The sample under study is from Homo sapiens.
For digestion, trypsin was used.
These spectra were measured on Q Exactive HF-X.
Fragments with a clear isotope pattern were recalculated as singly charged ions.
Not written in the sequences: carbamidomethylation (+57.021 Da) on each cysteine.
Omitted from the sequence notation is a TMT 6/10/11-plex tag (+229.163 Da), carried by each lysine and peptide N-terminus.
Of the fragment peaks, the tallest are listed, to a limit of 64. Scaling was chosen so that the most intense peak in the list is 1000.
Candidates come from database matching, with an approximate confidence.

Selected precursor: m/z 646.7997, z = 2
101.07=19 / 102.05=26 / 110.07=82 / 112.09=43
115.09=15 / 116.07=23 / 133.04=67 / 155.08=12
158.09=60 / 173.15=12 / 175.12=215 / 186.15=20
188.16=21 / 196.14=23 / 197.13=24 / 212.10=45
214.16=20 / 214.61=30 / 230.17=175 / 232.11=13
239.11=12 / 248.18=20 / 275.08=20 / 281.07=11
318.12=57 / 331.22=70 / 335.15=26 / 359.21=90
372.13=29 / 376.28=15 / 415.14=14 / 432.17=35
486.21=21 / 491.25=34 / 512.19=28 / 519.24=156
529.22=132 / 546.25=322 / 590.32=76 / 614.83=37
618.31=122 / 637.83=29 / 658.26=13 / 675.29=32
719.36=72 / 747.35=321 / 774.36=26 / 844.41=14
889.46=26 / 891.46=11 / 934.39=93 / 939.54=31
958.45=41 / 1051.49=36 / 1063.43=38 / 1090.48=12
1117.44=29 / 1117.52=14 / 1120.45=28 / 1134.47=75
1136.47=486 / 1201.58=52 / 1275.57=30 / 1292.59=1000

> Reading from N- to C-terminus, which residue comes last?
That is arginine (R).

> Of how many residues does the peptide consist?
It has 8 residues.

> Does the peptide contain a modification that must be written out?
No reportable modification.

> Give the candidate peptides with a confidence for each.
ECVEPNCR
Estimated probability: 0.99
Also possible: nothing close

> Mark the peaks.
102.05 [Imm-E], 112.09 [Imm-R-NH3], 133.04 [Imm-C(cam)], 158.09 [y1-NH3], 175.12 [y1], 212.10 [PN internal], 230.17 [cleaved tag], 275.08 [NC internal], 318.12 [y2-NH3], 331.22 [a1], 335.15 [y2], 359.21 [b1], 372.13 [PNC internal], 432.17 [y3-NH3], 491.25 [a2], 519.24 [b2], 529.22 [y4-NH3], 546.25 [y4], 590.32 [a3], 618.31 [b3], 658.26 [y5-NH3], 675.29 [y5], 719.36 [a4], 747.35 [b4], 774.36 [y6], 844.41 [b5], 934.39 [y7], 958.45 [b6], 1292.59 [parent]

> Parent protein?
Large ribosomal subunit protein eL42 (RPL36A, P83881), residues 71 to 78 (shared; other genes: 1).

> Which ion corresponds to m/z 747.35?
That's b4 at m/z 747.35, in other words the first 4 residues (ECVE), charge 1+.

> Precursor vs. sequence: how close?
-0.3 ppm, based on a calculated m/z of 646.7999.

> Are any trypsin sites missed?
No missed cleavages.